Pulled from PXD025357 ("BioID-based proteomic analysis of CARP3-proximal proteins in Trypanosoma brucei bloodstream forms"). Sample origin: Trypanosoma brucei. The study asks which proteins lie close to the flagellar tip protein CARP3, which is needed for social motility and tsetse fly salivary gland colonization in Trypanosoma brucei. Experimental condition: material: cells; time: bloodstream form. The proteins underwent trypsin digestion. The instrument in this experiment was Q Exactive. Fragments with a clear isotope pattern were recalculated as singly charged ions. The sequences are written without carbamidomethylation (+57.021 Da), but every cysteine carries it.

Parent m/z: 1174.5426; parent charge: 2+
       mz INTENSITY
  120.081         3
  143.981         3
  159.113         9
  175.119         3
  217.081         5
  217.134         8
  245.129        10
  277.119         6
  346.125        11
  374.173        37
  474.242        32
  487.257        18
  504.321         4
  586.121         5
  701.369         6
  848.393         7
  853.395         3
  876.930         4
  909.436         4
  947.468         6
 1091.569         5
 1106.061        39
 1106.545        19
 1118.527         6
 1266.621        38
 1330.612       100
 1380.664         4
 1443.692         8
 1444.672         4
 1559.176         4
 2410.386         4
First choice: SVSEEPFELPDGNVM(ox)QVGNQR (prob. 0.90)
Matched intensity: 67%; Bond coverage: 8 of 20; Neutral mass: 2347.071 Da
Assignments:
imm(F): 120.081
a2: 159.113
y1: 175.119
internal SE: 217.081
internal PF-28: 217.134
internal PF: 245.129
internal FE: 277.119
internal SEE: 346.125
y4: 474.242
internal PFEL: 487.257
y6: 701.369
y7: 848.393
y8: 947.468
y10: 1118.527
y12-64: 1266.621
y12: 1330.612
y13: 1443.692